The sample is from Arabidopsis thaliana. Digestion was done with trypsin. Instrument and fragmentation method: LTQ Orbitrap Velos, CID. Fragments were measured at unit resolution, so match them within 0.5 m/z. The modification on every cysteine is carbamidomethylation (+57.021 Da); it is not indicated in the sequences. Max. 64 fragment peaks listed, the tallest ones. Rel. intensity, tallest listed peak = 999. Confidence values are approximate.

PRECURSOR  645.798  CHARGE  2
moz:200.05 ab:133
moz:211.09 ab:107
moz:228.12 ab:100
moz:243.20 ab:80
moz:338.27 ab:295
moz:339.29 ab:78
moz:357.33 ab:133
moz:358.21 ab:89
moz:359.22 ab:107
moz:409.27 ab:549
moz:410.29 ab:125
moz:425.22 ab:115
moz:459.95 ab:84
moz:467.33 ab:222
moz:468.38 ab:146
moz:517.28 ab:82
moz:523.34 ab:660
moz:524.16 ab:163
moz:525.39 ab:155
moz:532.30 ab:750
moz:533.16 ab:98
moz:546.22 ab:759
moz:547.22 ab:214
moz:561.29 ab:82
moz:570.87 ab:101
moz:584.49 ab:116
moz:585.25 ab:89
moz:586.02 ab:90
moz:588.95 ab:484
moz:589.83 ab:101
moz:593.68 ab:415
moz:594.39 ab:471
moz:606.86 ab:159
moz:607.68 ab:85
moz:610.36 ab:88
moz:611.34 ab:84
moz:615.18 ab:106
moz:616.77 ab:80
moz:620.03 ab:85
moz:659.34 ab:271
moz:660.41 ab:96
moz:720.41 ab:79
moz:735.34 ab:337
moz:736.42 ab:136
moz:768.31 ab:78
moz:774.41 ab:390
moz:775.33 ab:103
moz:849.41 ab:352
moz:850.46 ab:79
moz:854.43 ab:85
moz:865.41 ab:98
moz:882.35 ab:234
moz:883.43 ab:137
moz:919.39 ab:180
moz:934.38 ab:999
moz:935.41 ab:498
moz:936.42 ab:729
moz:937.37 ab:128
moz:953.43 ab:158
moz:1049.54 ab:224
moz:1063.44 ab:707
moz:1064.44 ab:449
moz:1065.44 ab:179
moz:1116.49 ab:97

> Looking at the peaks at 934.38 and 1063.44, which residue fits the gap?
The step is 129.06; glutamate (E) has residue mass 129.04 and matches it.

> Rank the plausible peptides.
NLECDLHAYR, probability 99%

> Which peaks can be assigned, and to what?
934.38 y7 | 546.22 y4 | 532.30 y8^2+ | 1063.44 y8 | 409.27 y3 | 935.41 y7 M+1 | 588.95 y9^2+ | 1064.44 y8 M+1 | 774.41 y6 | 338.27 y2 | 659.34 y5 | 882.35 b7 | 547.22 y4 M+1 | 953.43 b8 | 883.43 b7 M+1 | 200.05 a2 | 410.29 y3 M+1 | 211.09 b2-NH3 | 615.18 b5-NH3 | 775.33 y6 M+1 | 228.12 b2 | 865.41 b7-NH3 | 1116.49 b9 | 660.41 y5 M+1 | 517.28 b4

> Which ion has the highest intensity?
m/z 934.38 is y7: the last 7 residues (CDLHAYR), charge 1+.